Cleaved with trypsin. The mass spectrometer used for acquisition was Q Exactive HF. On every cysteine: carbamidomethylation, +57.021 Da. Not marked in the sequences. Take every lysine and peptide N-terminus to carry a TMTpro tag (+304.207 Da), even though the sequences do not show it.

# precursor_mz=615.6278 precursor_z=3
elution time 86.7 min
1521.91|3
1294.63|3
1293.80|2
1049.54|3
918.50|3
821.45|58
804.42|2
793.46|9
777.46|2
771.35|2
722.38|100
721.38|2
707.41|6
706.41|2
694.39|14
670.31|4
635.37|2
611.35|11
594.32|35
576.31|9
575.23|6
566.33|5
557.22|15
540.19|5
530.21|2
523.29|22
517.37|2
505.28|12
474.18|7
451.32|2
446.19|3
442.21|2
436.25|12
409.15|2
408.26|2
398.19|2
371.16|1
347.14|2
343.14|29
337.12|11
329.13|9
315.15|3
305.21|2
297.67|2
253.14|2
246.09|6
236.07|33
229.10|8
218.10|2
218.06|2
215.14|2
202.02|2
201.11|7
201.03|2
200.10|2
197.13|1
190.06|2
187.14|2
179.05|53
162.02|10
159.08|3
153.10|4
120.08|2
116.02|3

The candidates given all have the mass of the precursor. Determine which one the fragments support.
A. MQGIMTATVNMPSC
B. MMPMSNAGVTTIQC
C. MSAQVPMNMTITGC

C.

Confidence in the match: very high
What each peak is: 159.08 internal SA; 179.05 y1; 187.14 internal TI-28; 197.13 internal VP; 200.10 internal AQ; 201.11 internal PM-28; 215.14 internal TI; 218.06 y2-18; 218.10 internal MN-28; 229.10 internal PM; 236.07 y2; 246.09 internal MN; 305.21 whole tag; 329.13 internal NMT-18; 337.12 y3; 343.14 internal PMN; 347.14 internal NMT; 408.26 a1; 436.25 b1; 442.21 internal VPMN; 474.18 internal PMNM; 505.28 b2-18; 523.29 b2; 566.33 a3; 575.23 internal PMNMT; 576.31 b3-18; 594.32 b3; 694.39 a4; 722.38 b4; 793.46 a5; 804.42 b5-17; 821.45 b5; 918.50 b6; 1049.54 b7; 1294.63 b9